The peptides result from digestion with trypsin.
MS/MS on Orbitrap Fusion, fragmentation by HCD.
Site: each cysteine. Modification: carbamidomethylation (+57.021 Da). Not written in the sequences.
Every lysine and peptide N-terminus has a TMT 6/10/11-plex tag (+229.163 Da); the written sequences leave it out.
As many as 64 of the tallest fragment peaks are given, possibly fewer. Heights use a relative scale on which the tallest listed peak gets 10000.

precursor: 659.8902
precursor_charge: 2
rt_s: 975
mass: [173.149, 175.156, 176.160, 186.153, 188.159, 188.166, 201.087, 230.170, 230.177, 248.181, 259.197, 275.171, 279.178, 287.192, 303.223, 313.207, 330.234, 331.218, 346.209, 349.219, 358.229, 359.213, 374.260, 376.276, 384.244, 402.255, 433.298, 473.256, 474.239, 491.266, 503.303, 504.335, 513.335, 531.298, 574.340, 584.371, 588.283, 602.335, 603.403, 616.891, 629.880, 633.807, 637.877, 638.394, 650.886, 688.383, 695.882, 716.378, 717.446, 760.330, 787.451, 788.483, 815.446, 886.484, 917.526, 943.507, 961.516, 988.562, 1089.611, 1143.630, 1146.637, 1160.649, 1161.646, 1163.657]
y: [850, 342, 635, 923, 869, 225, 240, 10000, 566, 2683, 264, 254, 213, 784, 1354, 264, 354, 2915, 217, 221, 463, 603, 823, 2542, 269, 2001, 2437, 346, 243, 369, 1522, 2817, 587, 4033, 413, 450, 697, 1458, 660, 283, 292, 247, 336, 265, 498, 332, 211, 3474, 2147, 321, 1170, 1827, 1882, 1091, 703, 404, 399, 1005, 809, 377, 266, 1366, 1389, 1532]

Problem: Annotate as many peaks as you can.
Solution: 376.276: y1 +K; 433.298: y2 +G; 504.335: y3 +A; 603.403: y4 +V; 717.446: y6 +GG; 788.483: y7 +A; 917.526: y8 +E; 988.562: y9 +A; 331.218: b1 +T; 402.255: b2 +A; 531.298: b3 +E; 602.335: b4 +A; 716.378: b6 +GG; 815.446: b7 +V; 886.484: b8 +A; 943.507: b9 +G; 384.244: b2-H2O; 303.223: a1; 374.260: a2; 503.303: a3; 574.340: a4; 688.383: a6; 787.451: a7; 650.886: parent-H2O^2+; 201.087: internal AE; 230.170: tag ion

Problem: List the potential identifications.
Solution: TAEAGGVAGK, 0.99

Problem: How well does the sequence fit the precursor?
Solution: Theory gives m/z 659.8902; the error is then 0.0 ppm.